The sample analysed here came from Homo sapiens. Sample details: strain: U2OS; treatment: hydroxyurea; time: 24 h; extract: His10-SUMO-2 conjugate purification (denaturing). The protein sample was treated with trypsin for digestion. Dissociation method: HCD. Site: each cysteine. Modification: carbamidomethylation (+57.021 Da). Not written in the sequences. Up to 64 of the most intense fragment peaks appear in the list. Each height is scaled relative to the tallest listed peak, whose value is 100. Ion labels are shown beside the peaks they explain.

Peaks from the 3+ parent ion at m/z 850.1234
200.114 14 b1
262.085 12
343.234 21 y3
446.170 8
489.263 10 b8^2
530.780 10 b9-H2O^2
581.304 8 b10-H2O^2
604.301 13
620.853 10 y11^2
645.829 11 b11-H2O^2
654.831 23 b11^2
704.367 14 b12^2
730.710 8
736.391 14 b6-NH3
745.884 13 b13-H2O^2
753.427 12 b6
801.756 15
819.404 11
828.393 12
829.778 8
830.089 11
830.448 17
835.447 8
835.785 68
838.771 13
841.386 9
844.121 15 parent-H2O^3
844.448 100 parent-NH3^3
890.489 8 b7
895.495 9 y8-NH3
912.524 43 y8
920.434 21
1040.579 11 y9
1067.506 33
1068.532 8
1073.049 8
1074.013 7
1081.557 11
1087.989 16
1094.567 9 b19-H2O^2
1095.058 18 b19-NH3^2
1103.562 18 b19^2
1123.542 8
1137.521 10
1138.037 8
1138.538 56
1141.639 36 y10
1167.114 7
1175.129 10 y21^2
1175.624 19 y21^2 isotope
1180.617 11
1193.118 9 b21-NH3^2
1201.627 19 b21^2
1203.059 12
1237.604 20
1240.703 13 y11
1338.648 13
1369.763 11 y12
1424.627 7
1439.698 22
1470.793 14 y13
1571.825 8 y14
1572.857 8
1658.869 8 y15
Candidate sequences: {"[Carbamyl]-RPELLTHSTTEVTQPRTNTPVK": "99%"}
PTMs: carbamylation on the N-terminus; Monoisotopic mass: 2547.3405 Da; Cleavages seen: 12 of 21; Source protein: General transcription factor II-I (GTF2I, P78347); Residues: 540-561; Organism: Homo sapiens; Measured neutral mass: 2547.348 Da; Residues the ladder does not order: P2-T6, P15-T19, P20-V21